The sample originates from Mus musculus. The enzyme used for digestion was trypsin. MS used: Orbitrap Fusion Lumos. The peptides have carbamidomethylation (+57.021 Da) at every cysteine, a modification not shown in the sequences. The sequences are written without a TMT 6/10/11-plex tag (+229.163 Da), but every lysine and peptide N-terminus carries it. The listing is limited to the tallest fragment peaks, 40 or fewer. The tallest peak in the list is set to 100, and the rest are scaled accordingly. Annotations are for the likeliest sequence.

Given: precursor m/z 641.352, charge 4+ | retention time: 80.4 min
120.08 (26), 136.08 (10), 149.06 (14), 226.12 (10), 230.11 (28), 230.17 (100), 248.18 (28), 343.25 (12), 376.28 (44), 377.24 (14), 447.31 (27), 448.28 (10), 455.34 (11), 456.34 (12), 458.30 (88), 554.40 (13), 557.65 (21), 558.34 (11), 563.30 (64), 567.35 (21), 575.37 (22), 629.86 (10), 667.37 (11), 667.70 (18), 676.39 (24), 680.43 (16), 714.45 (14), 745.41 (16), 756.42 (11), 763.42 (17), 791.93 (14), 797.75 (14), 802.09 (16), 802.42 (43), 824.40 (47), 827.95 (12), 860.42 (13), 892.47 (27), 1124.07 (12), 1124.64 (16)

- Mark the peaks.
  376.28  y1
447.31  y2
575.37  y3
458.30  y6(2+)
629.86  y9(2+)
557.65  y13(3+)
667.37  y16(3+)
377.24  b1
448.28  b2
563.30  b3
676.39  b4
763.42  b5
892.47  b6
824.40  b13(2+)
558.34  y3-17
714.45  y4-17
756.42  y11-17(2+)
791.93  y12-17(2+)
745.41  b5-18
120.08  immonium F
230.17  intact tag
667.70  y16(3+) iso1

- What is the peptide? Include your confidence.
  FADLSEAANRNNDALRQAK (0.99)